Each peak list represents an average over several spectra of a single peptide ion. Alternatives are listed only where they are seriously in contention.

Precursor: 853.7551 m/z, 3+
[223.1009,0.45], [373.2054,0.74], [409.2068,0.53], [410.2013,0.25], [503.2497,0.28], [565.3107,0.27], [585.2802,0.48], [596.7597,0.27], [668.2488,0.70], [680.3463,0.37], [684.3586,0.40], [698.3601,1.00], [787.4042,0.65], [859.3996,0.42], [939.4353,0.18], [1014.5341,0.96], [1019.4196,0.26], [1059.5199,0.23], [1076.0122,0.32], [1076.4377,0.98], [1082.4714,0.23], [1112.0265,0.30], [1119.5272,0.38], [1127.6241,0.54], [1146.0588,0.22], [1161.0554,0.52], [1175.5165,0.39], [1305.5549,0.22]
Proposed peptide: TATVETIANLLQEVGC[Carbamidomethyl]NHAQSVGF
Certainty: 90%
Calculated monoisotopic mass: 2558.2435 Da; Bond coverage: 11 of 23; Order taken from the database: T1-V4, E5-A8, N9-L10, Q12-E13, N17-Q20, G23-F24
Annotation:
- 223.1009: y2
- 373.2054: b4
- 409.2068: y4
- 585.2802: b6-H2O
- 698.3601: b7-H2O
- 787.4042: b8
- 859.3996: y8
- 1014.5341: b10
- 1019.4196: y9
- 1076.0122: b20^2
- 1076.4377: y10
- 1119.5272: b21^2
- 1127.6241: b11
- 1175.5165: y11

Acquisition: The biological material was derived from Zea mays. The spectra were recorded with CID fragmentation.